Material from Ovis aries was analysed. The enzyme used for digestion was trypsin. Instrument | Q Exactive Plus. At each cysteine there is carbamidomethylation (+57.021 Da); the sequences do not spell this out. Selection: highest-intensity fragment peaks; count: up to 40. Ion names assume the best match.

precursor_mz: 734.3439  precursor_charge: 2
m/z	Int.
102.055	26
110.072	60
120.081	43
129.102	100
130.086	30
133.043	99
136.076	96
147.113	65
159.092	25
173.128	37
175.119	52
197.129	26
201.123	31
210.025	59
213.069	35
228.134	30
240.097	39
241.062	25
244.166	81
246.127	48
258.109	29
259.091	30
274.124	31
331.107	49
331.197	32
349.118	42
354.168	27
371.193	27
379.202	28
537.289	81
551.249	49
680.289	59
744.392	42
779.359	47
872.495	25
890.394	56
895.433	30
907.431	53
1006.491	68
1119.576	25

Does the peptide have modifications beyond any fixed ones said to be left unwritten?
The answer is no.

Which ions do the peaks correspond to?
{"129.102": "y1-H2O", "133.043": "imm(C(cam))", "1006.491": "y9", "147.113": "y1", "680.289": "y6", "890.394": "y8-NH3", "907.431": "y8", "551.249": "y5", "331.107": "b3-H2O", "779.359": "y7", "349.118": "b3", "130.086": "y1-NH3", "379.202": "y3", "102.055": "imm(E)", "1119.576": "y10"}

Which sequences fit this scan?
STCLVQVEGDTMK (very high)